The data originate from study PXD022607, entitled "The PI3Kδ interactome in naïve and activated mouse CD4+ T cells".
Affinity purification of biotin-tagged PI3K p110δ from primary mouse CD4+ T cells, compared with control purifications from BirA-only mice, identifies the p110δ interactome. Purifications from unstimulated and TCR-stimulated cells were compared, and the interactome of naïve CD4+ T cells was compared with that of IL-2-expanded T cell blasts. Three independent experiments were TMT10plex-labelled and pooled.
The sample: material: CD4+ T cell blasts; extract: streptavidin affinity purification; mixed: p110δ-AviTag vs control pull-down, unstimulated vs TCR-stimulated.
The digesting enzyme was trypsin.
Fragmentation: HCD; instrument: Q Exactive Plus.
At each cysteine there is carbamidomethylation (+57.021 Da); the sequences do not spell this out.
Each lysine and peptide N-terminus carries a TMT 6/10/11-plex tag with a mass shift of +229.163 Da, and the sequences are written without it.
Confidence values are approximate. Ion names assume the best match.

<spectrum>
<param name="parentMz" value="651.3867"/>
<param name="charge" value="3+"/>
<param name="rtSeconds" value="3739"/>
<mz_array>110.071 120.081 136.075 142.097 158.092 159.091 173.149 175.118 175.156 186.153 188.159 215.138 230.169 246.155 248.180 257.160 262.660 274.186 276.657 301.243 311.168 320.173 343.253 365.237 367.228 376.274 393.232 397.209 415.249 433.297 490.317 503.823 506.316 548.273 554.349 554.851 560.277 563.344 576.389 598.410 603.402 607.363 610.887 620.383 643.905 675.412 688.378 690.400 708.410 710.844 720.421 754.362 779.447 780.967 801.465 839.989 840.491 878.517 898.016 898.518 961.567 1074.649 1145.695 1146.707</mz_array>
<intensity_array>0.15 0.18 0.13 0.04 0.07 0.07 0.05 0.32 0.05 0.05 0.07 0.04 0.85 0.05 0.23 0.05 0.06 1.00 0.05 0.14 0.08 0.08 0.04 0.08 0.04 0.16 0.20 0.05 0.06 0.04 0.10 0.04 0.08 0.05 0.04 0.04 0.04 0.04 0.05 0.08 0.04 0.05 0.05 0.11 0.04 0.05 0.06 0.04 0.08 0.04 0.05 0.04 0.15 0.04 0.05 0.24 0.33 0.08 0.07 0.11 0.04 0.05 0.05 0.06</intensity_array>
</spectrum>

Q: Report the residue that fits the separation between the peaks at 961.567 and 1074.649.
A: Gap of 113.082 observed, consistent with residue mass 113.084 for leucine or isoleucine (L/I).

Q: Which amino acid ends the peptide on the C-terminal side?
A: Arginine, i.e. R.

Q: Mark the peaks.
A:
y_1	175.118
y_2	274.186
y_6	961.567
y_7	1074.649
b_1	393.232
b_2	506.316
b_3	607.363
b_4	708.410
b_5	779.447
b_6	878.517
b_11++	839.989
y_1-NH3	158.092
y_2-NH3	257.160
b_4-H2O	690.400
a_1	365.237
int TNKD	688.378
Imm-Y	136.075
intact tag	230.169
b_11++ isotope	840.491

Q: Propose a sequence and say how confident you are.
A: YLTTAVITNKDVR 99%

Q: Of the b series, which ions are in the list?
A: b1, b2, b3, b4, b5, b6 and b11.